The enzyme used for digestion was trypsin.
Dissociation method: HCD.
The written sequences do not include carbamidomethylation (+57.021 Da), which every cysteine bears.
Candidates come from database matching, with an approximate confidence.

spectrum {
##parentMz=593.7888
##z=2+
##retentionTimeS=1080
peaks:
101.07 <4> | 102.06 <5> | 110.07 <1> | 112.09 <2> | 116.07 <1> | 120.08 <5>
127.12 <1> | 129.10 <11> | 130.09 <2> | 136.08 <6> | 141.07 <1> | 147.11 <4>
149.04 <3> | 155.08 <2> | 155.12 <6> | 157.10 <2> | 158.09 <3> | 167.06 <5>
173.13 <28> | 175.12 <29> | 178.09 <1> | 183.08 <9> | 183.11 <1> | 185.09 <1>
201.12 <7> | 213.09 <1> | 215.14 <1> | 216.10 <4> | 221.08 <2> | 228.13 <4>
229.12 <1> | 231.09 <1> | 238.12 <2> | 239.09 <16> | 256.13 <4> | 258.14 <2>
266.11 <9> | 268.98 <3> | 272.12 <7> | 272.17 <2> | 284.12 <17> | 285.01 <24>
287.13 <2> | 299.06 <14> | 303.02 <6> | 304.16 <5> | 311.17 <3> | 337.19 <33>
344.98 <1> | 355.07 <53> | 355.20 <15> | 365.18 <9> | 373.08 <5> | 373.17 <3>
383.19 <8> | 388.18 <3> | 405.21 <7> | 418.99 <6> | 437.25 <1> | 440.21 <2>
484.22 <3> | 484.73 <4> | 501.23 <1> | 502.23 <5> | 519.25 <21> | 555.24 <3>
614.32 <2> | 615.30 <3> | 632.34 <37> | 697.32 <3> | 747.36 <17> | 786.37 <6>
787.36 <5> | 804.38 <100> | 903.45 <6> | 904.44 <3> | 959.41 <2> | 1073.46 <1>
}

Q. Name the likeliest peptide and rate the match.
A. (-17.03)-QATVGDINTER - near certain

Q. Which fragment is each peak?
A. 101.07 -> Q immonium; 102.06 -> E immonium; 112.09 -> R-NH3 immonium; 129.10 -> internal VG-CO; 155.08 -> a2; 157.10 -> internal VG; 158.09 -> y1-NH3; 173.13 -> internal TV-CO; 175.12 -> y1; 183.08 -> b2; 183.11 -> internal TV-H2O; 201.12 -> internal TV; 216.10 -> internal NT; 228.13 -> internal IN; 229.12 -> internal DI; 256.13 -> a3; 258.14 -> internal TVG; 266.11 -> b3-H2O; 272.12 -> internal VGD; 284.12 -> b3; 287.13 -> y2-NH3; 304.16 -> y2; 355.20 -> a4; 365.18 -> b4-H2O; 373.17 -> internal TVGD; 383.19 -> b4; 388.18 -> y3-NH3; 405.21 -> y3; 440.21 -> b5; 502.23 -> y4-NH3; 519.25 -> y4; 555.24 -> b6; 614.32 -> y5-H2O; 632.34 -> y5; 747.36 -> y6; 786.37 -> y7-H2O; 787.36 -> y7-NH3; 804.38 -> y7; 903.45 -> y8

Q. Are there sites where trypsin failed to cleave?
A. Zero.

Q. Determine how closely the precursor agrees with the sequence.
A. Since the calculated m/z is 593.7886, the error works out to +0.4 ppm.

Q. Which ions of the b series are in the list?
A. b2, b3, b4, b5 and b6.